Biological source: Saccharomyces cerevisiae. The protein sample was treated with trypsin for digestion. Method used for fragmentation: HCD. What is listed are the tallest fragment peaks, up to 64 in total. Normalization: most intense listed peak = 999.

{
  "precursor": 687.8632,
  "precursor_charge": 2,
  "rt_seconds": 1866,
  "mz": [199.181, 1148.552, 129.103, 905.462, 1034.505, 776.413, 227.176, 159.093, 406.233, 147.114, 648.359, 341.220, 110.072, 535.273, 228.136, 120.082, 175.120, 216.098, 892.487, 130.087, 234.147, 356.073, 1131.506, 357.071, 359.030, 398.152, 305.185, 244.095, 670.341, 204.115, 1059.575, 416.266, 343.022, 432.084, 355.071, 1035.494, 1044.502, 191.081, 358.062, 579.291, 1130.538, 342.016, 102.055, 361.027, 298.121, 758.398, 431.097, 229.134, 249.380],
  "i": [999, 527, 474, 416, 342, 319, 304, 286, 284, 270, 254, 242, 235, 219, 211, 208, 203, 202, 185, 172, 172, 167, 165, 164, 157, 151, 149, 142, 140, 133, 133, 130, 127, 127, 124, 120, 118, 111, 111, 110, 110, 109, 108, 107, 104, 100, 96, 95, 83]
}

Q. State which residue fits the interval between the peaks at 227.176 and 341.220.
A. Taking the difference yields 114.044, in agreement with asparagine (N), residue mass 114.043.

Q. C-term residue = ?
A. The residue is lysine (K).

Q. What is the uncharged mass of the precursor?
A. 1373.712 Da; that is (m/z − 1.00728) times 2.

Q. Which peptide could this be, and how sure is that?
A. {"LLNEEQLETASK": "99%"}

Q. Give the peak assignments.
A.
| m/z | ion |
|---|---|
| 147.114 | y1 |
| 234.147 | y2 |
| 305.185 | y3 |
| 406.233 | y4 |
| 535.273 | y5 |
| 648.359 | y6 |
| 776.413 | y7 |
| 905.462 | y8 |
| 1034.505 | y9 |
| 1148.552 | y10 |
| 227.176 | b2 |
| 341.220 | b3 |
| 129.103 | y1-H2O |
| 130.087 | y1-NH3 |
| 758.398 | y7-H2O |
| 1130.538 | y10-H2O |
| 1131.506 | y10-NH3 |
| 199.181 | a2 |
| 216.098 | internal NE-CO |
| 228.136 | internal LN |
| 244.095 | internal NE |
| 102.055 | Imm-E |

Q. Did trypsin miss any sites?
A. Count: 0.